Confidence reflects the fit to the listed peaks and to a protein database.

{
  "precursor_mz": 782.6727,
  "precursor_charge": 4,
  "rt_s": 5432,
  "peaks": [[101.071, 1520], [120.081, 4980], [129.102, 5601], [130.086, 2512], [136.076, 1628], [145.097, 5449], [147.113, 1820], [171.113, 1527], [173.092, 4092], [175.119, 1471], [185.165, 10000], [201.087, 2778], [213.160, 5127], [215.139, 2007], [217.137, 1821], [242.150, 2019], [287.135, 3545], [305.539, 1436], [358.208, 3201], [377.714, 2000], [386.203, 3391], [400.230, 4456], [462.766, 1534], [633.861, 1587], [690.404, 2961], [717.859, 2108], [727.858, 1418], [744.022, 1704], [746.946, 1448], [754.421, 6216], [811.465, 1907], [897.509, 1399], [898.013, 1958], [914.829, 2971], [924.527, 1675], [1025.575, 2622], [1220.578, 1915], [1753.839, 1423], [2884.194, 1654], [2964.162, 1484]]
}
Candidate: TANVVFKTEDDLTAEILQLTGIPKEPAGR at M+1 [fairly confident, 90%]
Modified residues: none
Share of listed intensity explained: 63%
Stretches of unproven order: T1-A2, V5-D11, Q18-L19, G21-I22, P23-E25, P26-G28
Ion assignments: 101.071 imm(Q), 120.081 imm(F), 145.097 a2, 171.113 internal GI, 173.092 b2, 175.119 y1, 201.087 internal AE, 215.139 internal LT, 242.150 internal LQ, 287.135 b3, 358.208 a4, 377.714 y7++, 386.203 b4, 400.230 y4, 462.766 y9++, 633.861 y12++, 690.404 y13++, 717.859 b13++, 746.946 y14++, 754.421 y7, 811.465 y15++, 897.509 y17++, 898.013 y17++ iso1, 924.527 y9, 1025.575 y10, 1220.578 b11

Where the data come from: Source species: Bacillus subtilis subsp. subtilis str. 168. Conditions of this sample: strain: 168; material: cell debris (insoluble fraction); treatment: in-cell crosslinking with DSSO; fraction: SCX 7, SEC 7. Enzymatic digestion was performed using trypsin. Spectra from Q Exactive HF.